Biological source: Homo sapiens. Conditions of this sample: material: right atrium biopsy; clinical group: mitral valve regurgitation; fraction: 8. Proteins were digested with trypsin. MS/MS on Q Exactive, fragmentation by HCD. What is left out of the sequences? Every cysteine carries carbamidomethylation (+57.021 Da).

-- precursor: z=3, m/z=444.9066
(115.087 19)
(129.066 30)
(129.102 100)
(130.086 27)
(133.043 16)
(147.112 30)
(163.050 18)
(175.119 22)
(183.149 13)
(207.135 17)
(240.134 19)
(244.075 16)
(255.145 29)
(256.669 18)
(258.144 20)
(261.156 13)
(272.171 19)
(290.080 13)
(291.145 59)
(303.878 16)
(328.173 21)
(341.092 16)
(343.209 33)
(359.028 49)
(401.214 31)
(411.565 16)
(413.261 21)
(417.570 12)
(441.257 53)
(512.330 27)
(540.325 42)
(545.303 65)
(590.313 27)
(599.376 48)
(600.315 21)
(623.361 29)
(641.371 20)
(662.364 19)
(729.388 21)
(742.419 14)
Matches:
  GRNLVTM[Oxidation]TTAPR	confident
Formula: C54H97N19O18S; Explained intensity: 37%; Bond coverage: 8 of 11; Precursor neutral mass: 1331.698 Da
Fragment annotation:
* 545.303 = y5
* 441.257 = b4
* 540.325 = b5
* 343.209 = y3
* 623.361 = b6-H2O
* 255.145 = y2-NH3
* 512.330 = a5
* 175.119 = y1
* 413.261 = a4
* 729.388 = y7-CH4SO
* 328.173 = b3
* 641.371 = b6
* 272.171 = y2